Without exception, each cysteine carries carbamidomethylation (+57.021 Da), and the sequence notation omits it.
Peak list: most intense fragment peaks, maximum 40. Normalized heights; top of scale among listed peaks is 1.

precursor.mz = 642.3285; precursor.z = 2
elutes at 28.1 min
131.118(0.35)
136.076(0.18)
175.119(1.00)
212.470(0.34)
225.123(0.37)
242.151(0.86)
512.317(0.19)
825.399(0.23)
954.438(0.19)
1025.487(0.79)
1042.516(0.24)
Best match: LQAEYANYRR 0.60
Precursor neutral mass: 1282.642 Da
Peak identities: 136.076 is immonium Y, 175.119 is y1, 225.123 is b2-NH3, 242.151 is b2, 825.399 is y6-NH3, 954.438 is y7-NH3, 1025.487 is y8-NH3, 1042.516 is y8

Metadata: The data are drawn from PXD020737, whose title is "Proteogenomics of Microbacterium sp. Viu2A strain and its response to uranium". Sample organism: Microbacterium sp. Sample conditions: strain: Viu2A. The proteins were cleaved with trypsin. Spectra were acquired on Q Exactive HF.